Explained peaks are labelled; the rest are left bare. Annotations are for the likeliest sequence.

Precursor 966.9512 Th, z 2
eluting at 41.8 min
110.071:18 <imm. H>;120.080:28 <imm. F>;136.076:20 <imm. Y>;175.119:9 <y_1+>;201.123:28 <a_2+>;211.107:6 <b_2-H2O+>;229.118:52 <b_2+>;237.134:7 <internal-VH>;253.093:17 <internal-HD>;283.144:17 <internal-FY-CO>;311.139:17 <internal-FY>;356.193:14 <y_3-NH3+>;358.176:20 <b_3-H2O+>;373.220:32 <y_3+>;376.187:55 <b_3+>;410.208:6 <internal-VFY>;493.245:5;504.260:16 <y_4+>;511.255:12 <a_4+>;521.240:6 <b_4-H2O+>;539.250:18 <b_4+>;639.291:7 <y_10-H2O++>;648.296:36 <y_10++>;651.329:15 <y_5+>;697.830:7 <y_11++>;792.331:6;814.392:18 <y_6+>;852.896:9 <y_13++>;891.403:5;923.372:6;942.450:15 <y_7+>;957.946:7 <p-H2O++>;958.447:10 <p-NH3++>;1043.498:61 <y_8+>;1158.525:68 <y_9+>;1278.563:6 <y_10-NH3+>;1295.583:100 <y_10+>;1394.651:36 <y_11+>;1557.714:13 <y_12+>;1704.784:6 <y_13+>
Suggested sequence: EVFYVHDTQYFMPTR (confident)
Theoretical neutral mass: 1931.8876 Da
Precursor mass error: +0.1 ppm
Matched intensity: 97%
Bond coverage: 12 of 14
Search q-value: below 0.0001

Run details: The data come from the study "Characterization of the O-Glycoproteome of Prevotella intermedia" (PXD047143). Organism of origin: Prevotella intermedia ATCC 25611 = DSM 20706. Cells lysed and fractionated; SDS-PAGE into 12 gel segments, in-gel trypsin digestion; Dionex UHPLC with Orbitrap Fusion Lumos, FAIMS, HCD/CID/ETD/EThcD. Conditions of this sample: strain: ATCC 25611. Digestion: trypsin. Tandem mass spectra were obtained on Orbitrap Fusion Lumos.